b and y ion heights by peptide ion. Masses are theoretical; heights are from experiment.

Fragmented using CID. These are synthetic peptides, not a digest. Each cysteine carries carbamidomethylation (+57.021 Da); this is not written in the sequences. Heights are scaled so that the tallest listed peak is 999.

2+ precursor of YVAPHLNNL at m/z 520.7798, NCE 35
[246.145, 20] y2
[263.139, 390] b2
[334.176, 120] b3
[360.188, 20] y3
[389.714, 110] y7(2+)
[398.211, 10] b7(2+)
[439.248, 10] y8(2+)
[455.233, 180] b8(2+)
[473.272, 20] y4
[568.288, 30] b5
[610.331, 40] y5
[681.372, 40] b6
[707.383, 220] y6
[778.421, 999] y7
[795.415, 50] b7
[877.489, 20] y8
[909.458, 40] b8

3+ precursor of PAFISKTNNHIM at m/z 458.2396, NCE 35
[150.058, 70] y1
[169.097, 80] b2
[263.142, 80] y2
[316.166, 70] b3
[365.171, 50] y6(2+)
[373.216, 20] b7(2+)
[400.201, 40] y3
[429.250, 50] b4
[430.237, 90] b8(2+)
[472.735, 70] y8(2+)
[514.244, 50] y4
[516.282, 30] b5
[529.277, 130] y9(2+)
[555.788, 420] b10(2+)
[602.811, 999] y10(2+)
[612.330, 230] b11(2+)
[628.287, 30] y5
[638.329, 380] y11(2+)
[644.377, 30] b6
[729.335, 50] y6
[944.462, 20] y8

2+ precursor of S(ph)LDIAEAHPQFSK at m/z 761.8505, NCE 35
[234.145, 40] y2
[281.090, 90] b2
[381.213, 100] y3
[396.117, 190] b3
[472.235, 20] y8(2+)
[507.754, 110] y9(2+)
[509.272, 70] y4
[564.296, 749] y10(2+)
[580.238, 50] b5
[606.325, 999] y5
[621.809, 400] y11(2+)
[678.351, 390] y12(2+)
[709.280, 30] b6
[743.383, 490] y6
[780.318, 10] b7
[814.421, 430] y7
[917.376, 360] b8
[943.463, 400] y8
[1014.429, 589] b9
[1127.584, 160] y10
[1142.488, 50] b10
[1242.611, 20] y11
[1289.556, 50] b11
[1376.588, 30] b12

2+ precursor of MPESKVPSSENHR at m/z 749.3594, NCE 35
[358.143, 40] b3
[426.221, 40] y3
[445.175, 40] b4
[463.228, 10] y8(2+)
[527.275, 10] y9(2+)
[555.263, 20] y4
[570.791, 120] y10(2+)
[573.270, 170] b5
[635.313, 80] y11(2+)
[672.339, 400] b6
[683.839, 120] y12(2+)
[729.327, 10] y6
[826.380, 999] y7
[925.449, 300] y8
[1053.544, 30] y9
[1072.498, 20] b10
[1140.576, 70] y10
[1323.600, 30] b12

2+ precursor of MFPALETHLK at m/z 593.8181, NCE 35
[279.116, 60] b2
[370.719, 10] y6(2+)
[447.206, 10] b4
[454.764, 999] y8(2+)
[498.303, 20] y4
[528.298, 40] y9(2+)
[560.290, 30] b5
[627.346, 40] y5
[689.333, 10] b6
[740.430, 40] y6
[811.467, 20] y7
[908.520, 360] y8
[927.439, 10] b8
[1040.523, 20] b9

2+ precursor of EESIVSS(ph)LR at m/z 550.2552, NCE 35
[175.119, 60] y1
[259.092, 60] b2
[288.203, 60] y2
[346.124, 40] b3
[377.697, 20] y6(2+)
[421.213, 60] y7(2+)
[455.201, 400] y3
[459.209, 50] b4
[485.734, 100] y8(2+)
[542.233, 999] y4
[558.277, 20] b5
[641.302, 869] y5
[645.309, 30] b6
[754.386, 100] y6
[812.307, 10] b7
[841.418, 110] y7
[925.391, 20] b8
[970.461, 30] y8

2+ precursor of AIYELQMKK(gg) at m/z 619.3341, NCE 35
[185.128, 30] b2
[261.156, 200] y1
[348.192, 80] b3
[381.221, 20] y5(2+)
[389.251, 230] y2
[445.742, 10] y6(2+)
[477.234, 230] b4
[520.291, 370] y3
[527.273, 999] y7(2+)
[583.816, 90] y8(2+)
[590.318, 360] b5
[648.350, 400] y4
[718.377, 130] b6
[761.434, 400] y5
[849.417, 190] b7
[890.476, 220] y6
[977.512, 70] b8
[1053.540, 250] y7

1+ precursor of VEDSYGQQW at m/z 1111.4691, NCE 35
[333.156, 40] y2
[344.145, 20] b3
[431.177, 30] b4
[461.214, 30] y3
[518.236, 130] y4
[594.241, 80] b5
[651.262, 40] b6
[681.299, 200] y5
[768.331, 130] y6
[779.321, 480] b7
[883.358, 170] y7
[907.379, 999] b8
[1012.401, 30] y8

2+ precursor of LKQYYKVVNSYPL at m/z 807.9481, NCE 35
[229.155, 90] y2
[242.186, 20] b2
[370.245, 60] b3
[392.218, 40] y3
[511.805, 10] b8(2+)
[533.308, 40] b4
[568.827, 20] b9(2+)
[593.293, 50] y5
[612.343, 40] b10(2+)
[623.329, 10] y10(2+)
[687.359, 20] y11(2+)
[692.361, 50] y6
[693.874, 350] b11(2+)
[696.372, 90] b5
[742.401, 140] b12(2+)
[751.406, 90] y12(2+)
[791.430, 80] y7
[824.466, 90] b6
[919.525, 60] y8
[923.535, 110] b7
[1022.603, 240] b8
[1082.588, 80] y9
[1136.646, 90] b9
[1223.678, 90] b10
[1245.651, 90] y10
[1373.710, 90] y11
[1386.742, 999] b11

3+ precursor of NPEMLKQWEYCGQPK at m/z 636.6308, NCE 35
[215.126, 60] y4(2+)
[244.166, 120] y2
[295.142, 20] y5(2+)
[341.146, 20] b3
[357.186, 140] b6(2+)
[372.224, 30] y3
[376.673, 50] y6(2+)
[421.215, 40] b7(2+)
[429.246, 130] y4
[441.195, 10] y7(2+)
[472.186, 60] b4
[514.255, 150] b8(2+)
[534.234, 100] y8(2+)
[578.776, 180] b9(2+)
[585.270, 30] b5
[589.276, 360] y5
[598.264, 210] y9(2+)
[660.308, 80] b10(2+)
[662.311, 10] y10(2+)
[713.365, 150] b6
[740.323, 120] b11(2+)
[752.340, 999] y6
[768.834, 50] b12(2+)
[784.373, 40] y12(2+)
[832.863, 639] b13(2+)
[841.424, 310] b7
[848.895, 30] y13(2+)
[881.382, 270] y7
[897.421, 80] y14(2+)
[1027.503, 30] b8
[1067.462, 100] y8
[1156.546, 20] b9
[1195.520, 10] y9

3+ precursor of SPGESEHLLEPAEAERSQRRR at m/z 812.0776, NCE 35
[242.114, 16] b3
[331.220, 16] y2
[351.710, 31] y5(2+)
[371.156, 62] b4
[429.760, 172] y6(2+)
[529.800, 156] y8(2+)
[540.254, 16] b10(2+)
[587.231, 62] b6
[678.366, 640] y11(2+)
[688.820, 515] b13(2+)
[702.412, 31] y5
[724.290, 140] b7
[742.887, 140] y12(2+)
[788.860, 78] b15(2+)
[799.430, 109] y13(2+)
[837.374, 281] b8
[855.972, 234] y14(2+)
[858.513, 31] y6
[866.910, 31] b16(2+)
[910.427, 16] b17(2+)
[924.501, 593] y15(2+)
[950.458, 140] b9
[974.456, 31] b18(2+)
[989.022, 78] y16(2+)
[1032.538, 203] y17(2+)
[1052.506, 219] b19(2+)
[1058.593, 16] y8
[1079.500, 500] b10
[1097.060, 78] y18(2+)
[1125.570, 109] y19(2+)
[1130.557, 999] b20(2+)
[1376.633, 94] b13
[1576.713, 62] b15